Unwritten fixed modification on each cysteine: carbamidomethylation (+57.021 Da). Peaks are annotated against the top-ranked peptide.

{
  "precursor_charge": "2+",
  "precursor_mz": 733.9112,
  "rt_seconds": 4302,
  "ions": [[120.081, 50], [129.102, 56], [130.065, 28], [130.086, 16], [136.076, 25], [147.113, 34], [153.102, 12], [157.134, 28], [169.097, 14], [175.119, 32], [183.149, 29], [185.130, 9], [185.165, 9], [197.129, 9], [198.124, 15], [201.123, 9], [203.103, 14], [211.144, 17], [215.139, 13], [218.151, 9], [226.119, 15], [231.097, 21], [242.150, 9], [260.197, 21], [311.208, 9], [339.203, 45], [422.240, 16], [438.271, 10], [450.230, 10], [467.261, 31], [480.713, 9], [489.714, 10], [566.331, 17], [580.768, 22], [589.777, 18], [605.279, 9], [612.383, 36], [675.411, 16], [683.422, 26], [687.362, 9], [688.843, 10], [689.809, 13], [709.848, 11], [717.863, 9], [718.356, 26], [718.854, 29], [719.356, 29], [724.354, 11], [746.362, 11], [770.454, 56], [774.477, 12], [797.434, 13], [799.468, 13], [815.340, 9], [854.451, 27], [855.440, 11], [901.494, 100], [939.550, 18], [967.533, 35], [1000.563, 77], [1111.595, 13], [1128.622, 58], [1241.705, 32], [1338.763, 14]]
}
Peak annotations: y(1) +R (175.119), y(5) (612.383), y(6) +A (683.422), y(7) +S (770.454), y(8) +M (901.494), y(9) +V (1000.563), y(10) +Q (1128.622), y(11) +L (1241.705), y(12) +P (1338.763), b(3) +GAP (226.119), b(4) +L (339.203), b(5) +Q (467.261), b(6) +V (566.331), b(9) +MSA (855.440), y(10)-NH3 (1111.595), b(5)-NH3 (450.230), a(3) (198.124), a(4) (311.208), int. AP (169.097), int. PL-CO (183.149), int. PL (211.144), int. LQ (242.150), int. PLQV (438.271)
Leading candidate: GAPLQVMSAPNLLR
ID confidence: confident, 99%
Runners-up: none
Mods: none; Formula: C64H111N19O18S; Monoisotopic mass: 1465.8075 Da; Matched intensity: 47%; Backbone bonds with an ion: 9 of 13; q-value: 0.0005; Neutral mass: 1465.808 Da; Order taken from the database: G1-A2, P10-L13

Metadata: This sample is of Dicentrarchus labrax origin. Cleavage enzyme: trypsin. Instrument for these spectra: Orbitrap Exploris 480.